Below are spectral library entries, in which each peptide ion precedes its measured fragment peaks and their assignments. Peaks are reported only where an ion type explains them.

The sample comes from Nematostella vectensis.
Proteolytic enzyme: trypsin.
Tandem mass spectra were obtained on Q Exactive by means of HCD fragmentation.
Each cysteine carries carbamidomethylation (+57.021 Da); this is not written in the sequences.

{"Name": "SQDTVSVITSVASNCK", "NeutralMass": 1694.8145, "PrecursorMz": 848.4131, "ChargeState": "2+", "mz": [129.102, 130.086, 147.113, 187.108, 198.088, 199.071, 201.124, 215.139, 216.098, 217.082, 244.093, 298.139, 307.143, 314.098, 316.151, 331.124, 404.159, 414.161, 421.186, 432.172, 491.195, 503.246, 508.218, 513.230, 531.242, 579.255, 600.261, 618.276, 678.323, 699.333, 765.356, 866.403, 979.486, 1078.555, 1165.587, 1264.657, 1365.699, 1480.731], "intensity": [211, 46, 51, 48, 49, 102, 49, 53, 606, 159, 82, 172, 159, 122, 53, 365, 48, 392, 169, 279, 57, 90, 378, 232, 113, 461, 174, 57, 161, 58, 344, 645, 757, 277, 999, 223, 100, 177], "assignment": ["y1-H2O", "y1-NH3", "y1", "internal-VS", "b2-H2O", "b2-NH3", "internal-TV", "internal-IT", "b2", "internal-DT", "internal-QD", "internal-DTV-H2O", "y2", "b3-NH3", "internal-DTV", "b3", "y3-NH3", "b4-H2O", "y3", "b4", "y4-NH3", "a5", "y4", "b5-H2O", "b5", "y5", "b6-H2O", "b6", "y6", "b7-H2O", "y7", "y8", "y9", "y10", "y11", "y12", "y13", "y14"]}
Assignment confidence: 0.99

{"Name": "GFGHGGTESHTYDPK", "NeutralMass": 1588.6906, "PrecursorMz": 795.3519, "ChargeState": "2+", "mz": [110.071, 120.080, 129.102, 130.086, 147.113, 167.093, 177.102, 195.088, 226.155, 244.165, 252.108, 359.193, 371.182, 399.176, 428.204, 456.197, 484.205, 513.216, 517.207, 522.256, 525.721, 534.724, 623.303, 673.773, 725.299, 743.310, 786.350, 812.325, 830.344, 847.390, 967.406, 1068.446, 1134.496, 1191.518, 1213.508, 1231.520, 1328.525, 1346.538], "intensity": [135, 20, 183, 33, 137, 85, 35, 68, 180, 999, 15, 19, 94, 64, 17, 55, 14, 17, 43, 16, 13, 42, 20, 131, 30, 41, 60, 10, 32, 13, 39, 16, 18, 75, 12, 11, 58, 290], "assignment": ["H immonium", "F immonium", "y1-H2O", "y1-NH3", "y1", "internal-GH-CO", "a2", "internal-GH", "y2-H2O", "y2", "internal-GHG", "y3", "a4", "b4", "a5", "b5", "b10^2", "b6", "internal-HTYD", "y4", "b11-H2O^2", "b11^2", "y5", "b13^2", "b8-H2O", "b8", "parent-H2O^2", "b9-H2O", "b9", "y7", "b10", "b11", "y10", "y11", "b12-H2O", "b12", "b13-H2O", "b13"]}
Assignment confidence: 0.99

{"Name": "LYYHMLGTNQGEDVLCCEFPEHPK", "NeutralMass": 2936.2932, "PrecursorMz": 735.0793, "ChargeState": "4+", "mz": [215.103, 244.166, 249.160, 277.155, 302.098, 304.164, 364.161, 381.224, 450.113, 538.259, 577.279, 602.249, 607.320, 658.792, 708.317, 753.319, 754.393, 821.400, 858.874, 883.429, 914.386, 979.478, 1030.451, 1043.464, 1203.491, 1316.581], "intensity": [92, 389, 340, 95, 133, 156, 200, 157, 112, 87, 121, 154, 999, 121, 323, 111, 301, 267, 156, 198, 107, 97, 160, 333, 394, 194], "assignment": ["internal-DV", "y2", "a2", "b2", "internal-GED", "y5^2", "internal-PEH", "y3", "internal-CCE", "b9-H2O^2", "b4", "y9^2", "y5", "y10^2", "b5", "b13-NH3^2", "y6", "b6", "y14^2", "y7", "y15-NH3^2", "b8", "y17^2", "y8", "y9", "y10"]}
Assignment confidence: 0.99